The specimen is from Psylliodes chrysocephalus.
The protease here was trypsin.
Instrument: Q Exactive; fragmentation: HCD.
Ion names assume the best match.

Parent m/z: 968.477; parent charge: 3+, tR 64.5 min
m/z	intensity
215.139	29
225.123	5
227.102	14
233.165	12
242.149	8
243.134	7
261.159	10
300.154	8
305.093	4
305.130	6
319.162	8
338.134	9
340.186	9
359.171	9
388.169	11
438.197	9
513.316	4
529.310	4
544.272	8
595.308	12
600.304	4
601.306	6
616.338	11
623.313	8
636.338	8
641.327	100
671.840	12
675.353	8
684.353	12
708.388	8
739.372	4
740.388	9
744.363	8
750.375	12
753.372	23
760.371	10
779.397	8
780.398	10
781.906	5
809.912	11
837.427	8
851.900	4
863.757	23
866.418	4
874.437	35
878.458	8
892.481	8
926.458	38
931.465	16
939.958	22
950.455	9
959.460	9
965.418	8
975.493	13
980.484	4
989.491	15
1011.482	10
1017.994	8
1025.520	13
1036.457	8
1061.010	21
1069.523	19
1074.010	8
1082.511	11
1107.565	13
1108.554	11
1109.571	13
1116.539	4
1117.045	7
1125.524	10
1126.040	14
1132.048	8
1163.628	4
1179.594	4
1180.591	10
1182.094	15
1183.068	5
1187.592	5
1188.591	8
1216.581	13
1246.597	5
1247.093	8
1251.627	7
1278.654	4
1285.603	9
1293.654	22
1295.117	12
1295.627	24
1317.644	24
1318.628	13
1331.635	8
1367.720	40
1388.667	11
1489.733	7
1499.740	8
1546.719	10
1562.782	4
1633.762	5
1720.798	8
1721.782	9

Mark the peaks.
a2 at 215.139 | b2-H2O at 225.123 | b2 at 243.134 | b3 at 300.154 | y3 at 319.162 | internal PPQD at 438.197 | y5 at 544.272 | y6-H2O at 623.313 | y6 at 641.327 | b12^2 at 671.840 | y7 at 740.388 | b13-H2O^2 at 744.363 | b13^2 at 753.372 | b14^2 at 809.912 | b15^2 at 874.437 | y9 at 926.458 | b16^2 at 939.958 | b17-H2O^2 at 980.484 | b17^2 at 989.491 | y18^2 at 1011.482 | b18^2 at 1017.994 | y10 at 1025.520 | b19-NH3^2 at 1074.010 | b19^2 at 1082.511 | y20-H2O^2 at 1108.554 | b20^2 at 1132.048 | b21^2 at 1180.591 | b11-H2O at 1187.592 | b11-NH3 at 1188.591 | y12 at 1285.603 | y23-H2O^2 at 1293.654

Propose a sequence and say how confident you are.
#1 EIGLEQVLHGEHYIEMVGEVPPQDGK (99%)

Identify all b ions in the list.
b2, b3, b12, b13, b14, b15, b16, b17, b18, b19, b20 and b21.

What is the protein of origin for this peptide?
Peroxisomal multifunctional enzyme type 2 (PSYICH_LOCUS8535, A0A9P0GF57), residues 380 to 405.